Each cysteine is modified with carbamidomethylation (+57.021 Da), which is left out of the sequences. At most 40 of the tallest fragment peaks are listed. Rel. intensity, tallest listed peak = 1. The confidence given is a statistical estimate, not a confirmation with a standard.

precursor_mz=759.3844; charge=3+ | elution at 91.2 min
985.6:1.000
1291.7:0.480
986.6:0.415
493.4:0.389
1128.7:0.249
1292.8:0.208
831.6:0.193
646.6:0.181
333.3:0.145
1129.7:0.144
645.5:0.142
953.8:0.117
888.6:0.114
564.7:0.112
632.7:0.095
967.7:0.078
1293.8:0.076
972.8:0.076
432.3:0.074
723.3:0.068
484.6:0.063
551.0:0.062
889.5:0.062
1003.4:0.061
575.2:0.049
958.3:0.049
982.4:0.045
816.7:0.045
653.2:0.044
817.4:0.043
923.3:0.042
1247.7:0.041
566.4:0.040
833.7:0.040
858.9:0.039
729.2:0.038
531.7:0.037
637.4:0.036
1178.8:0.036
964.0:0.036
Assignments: y9 at 985.6, b11 at 1291.7, y9 isotope at 986.6, y9++ at 493.4, b10 at 1128.7, b11 isotope at 1292.8, y7 at 831.6, b11++ at 646.6, y2 at 333.3, b10 isotope at 1129.7, y5 at 645.5, y16++ at 953.8, y8 at 888.6, b10++ at 564.7, y9-H2O at 967.7, b18++ at 972.8, y3 at 432.3, y8 isotope at 889.5, y17++ at 1003.4, y10++ at 575.2, b11-H2O++ at 637.4
Candidate: ATVVCLISDFYPGSVNVVWK with a sodium ion in place of a proton (+21.982 Da) (unlocalised), probability 0.90
Protein match: Ig-like domain-containing protein (JEQ12_007521, A0A836CU14); Location: 373-392

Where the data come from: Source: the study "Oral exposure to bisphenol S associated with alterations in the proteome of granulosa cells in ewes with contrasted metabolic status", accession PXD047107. The sample is from Ovis aries. Enzyme: trypsin. Run on LTQ Orbitrap Velos. Expect fragment mass errors of up to 0.5 m/z.